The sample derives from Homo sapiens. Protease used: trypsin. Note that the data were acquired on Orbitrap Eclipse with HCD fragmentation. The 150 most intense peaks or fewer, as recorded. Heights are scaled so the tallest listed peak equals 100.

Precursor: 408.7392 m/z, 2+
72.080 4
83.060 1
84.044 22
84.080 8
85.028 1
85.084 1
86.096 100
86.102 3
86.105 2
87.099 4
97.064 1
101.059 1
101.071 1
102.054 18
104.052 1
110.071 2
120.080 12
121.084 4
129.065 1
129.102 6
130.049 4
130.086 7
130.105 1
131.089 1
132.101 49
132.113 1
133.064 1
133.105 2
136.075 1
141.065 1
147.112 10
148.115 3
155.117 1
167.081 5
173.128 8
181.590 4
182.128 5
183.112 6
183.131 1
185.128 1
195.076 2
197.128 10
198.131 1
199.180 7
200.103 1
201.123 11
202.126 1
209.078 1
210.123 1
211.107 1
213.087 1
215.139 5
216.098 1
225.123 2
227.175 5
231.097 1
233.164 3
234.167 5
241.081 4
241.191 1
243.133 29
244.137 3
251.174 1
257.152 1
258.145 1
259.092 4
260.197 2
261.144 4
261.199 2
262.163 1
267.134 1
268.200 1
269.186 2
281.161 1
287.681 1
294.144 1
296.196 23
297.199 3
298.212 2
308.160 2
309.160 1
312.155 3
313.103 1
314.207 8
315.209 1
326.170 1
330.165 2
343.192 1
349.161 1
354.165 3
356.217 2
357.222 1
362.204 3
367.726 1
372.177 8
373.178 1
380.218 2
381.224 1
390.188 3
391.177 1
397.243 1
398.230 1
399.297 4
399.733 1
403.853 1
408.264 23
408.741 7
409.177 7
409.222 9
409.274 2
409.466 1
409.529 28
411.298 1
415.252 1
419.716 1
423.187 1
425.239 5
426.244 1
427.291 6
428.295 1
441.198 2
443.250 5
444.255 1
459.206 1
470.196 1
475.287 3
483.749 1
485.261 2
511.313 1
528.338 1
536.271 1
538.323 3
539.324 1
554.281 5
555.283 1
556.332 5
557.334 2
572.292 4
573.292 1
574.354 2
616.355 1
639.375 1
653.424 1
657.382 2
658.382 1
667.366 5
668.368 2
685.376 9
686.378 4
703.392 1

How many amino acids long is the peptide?
7 amino acid residues.

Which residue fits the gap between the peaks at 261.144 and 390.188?
The residue matching the gap of 129.044 is glutamate (E), residue mass 129.043.

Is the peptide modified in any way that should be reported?
No modifications to list.

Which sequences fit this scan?
LSLLEEL
Certainty: 95%

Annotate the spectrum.
84.044 = immonium E-18, 86.096 = immonium L/I, 87.099 = immonium L/I+i, 102.054 = immonium E, 132.101 = y1, 133.105 = y1+i, 173.128 = a2, 183.112 = b2-18, 199.180 = int LL-28, 201.123 = b2, 202.126 = b2+i, 227.175 = int LL, 231.097 = int EE-28, 241.081 = int EE-18, 243.133 = y2-18, 244.137 = y2-18+i, 259.092 = int EE, 261.144 = y2, 296.196 = b3-18, 297.199 = b3-18+i, 314.207 = b3, 315.209 = b3+i, 356.217 = int LLE, 357.222 = int LLE+i, 372.177 = y3-18, 373.178 = y3-18+i, 390.188 = y3, 399.297 = a4, 399.733 = precursor-18^2, 408.741 = precursor^2, 427.291 = b4, 428.295 = b4+i, 443.250 = int SLLE, 444.255 = int SLLE+i, 485.261 = y4-18, 528.338 = a5, 538.323 = b5-18, 539.324 = b5-18+i, 556.332 = b5, 557.334 = b5+i, 616.355 = y5, 657.382 = a6, 658.382 = a6+i, 667.366 = b6-18, 668.368 = b6-18+i, 685.376 = b6, 686.378 = b6+i, 703.392 = y6

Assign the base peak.
The peak at m/z 86.096 is assigned to immonium L/I, which represents the immonium ion of leucine or isoleucine.

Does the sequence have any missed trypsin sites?
No missed sites.

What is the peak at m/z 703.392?
You are looking at y6 at m/z 703.392, which corresponds to the last 6 residues (SLLEEL), charge 1+.

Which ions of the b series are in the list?
b2, b3, b4, b5 and b6.